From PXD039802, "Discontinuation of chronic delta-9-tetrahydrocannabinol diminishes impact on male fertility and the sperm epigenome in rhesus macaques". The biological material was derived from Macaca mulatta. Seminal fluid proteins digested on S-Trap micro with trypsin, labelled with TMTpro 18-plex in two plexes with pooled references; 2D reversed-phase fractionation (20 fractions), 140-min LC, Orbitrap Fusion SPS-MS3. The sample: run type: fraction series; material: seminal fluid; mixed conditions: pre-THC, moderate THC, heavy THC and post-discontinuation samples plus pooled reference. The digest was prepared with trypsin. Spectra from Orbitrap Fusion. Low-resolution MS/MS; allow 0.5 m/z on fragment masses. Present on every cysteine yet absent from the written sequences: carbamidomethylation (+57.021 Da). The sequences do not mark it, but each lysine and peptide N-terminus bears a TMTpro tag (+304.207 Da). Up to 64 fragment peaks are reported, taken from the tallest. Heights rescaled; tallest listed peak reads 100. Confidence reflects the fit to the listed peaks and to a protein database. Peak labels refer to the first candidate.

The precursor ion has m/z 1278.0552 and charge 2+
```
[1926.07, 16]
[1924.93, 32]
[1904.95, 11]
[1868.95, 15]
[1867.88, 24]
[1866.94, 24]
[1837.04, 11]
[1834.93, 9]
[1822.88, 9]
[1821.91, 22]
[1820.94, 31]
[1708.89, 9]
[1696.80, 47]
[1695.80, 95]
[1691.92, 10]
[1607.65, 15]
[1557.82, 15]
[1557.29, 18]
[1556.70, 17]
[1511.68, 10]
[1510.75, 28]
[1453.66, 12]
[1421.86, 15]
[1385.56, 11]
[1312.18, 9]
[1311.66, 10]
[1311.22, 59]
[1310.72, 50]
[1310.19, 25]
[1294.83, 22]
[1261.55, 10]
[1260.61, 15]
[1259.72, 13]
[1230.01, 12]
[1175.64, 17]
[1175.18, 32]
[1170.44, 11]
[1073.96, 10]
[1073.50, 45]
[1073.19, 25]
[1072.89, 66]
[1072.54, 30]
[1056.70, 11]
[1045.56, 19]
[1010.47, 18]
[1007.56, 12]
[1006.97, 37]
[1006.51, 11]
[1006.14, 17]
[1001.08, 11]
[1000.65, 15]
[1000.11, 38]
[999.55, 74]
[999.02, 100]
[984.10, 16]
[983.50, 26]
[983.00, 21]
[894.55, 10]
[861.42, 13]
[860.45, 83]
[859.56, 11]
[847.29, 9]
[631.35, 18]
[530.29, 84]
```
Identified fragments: {"y14": 1695.80, "y4": 530.29, "b5": 860.45, "y14 isotope": 1696.80, "y16": 1924.93, "y12": 1510.75, "b7": 1045.56, "b3": 631.35, "y8": 1010.47, "y16 isotope": 1926.07, "b5 isotope": 861.42, "y11": 1453.66, "y9": 1170.44, "y12 isotope": 1511.68, "b12": 1708.89}
Shortlist:
* NPDNDGQGPWCYTTDPEER (90%)
Modifications: only the fixed ones
Molecular formula: C101[13C]7H156N28[15N]2O40S
Monoisotopic mass: 2554.0991 Da
Error: -1.3 ppm
Matched intensity: 31%
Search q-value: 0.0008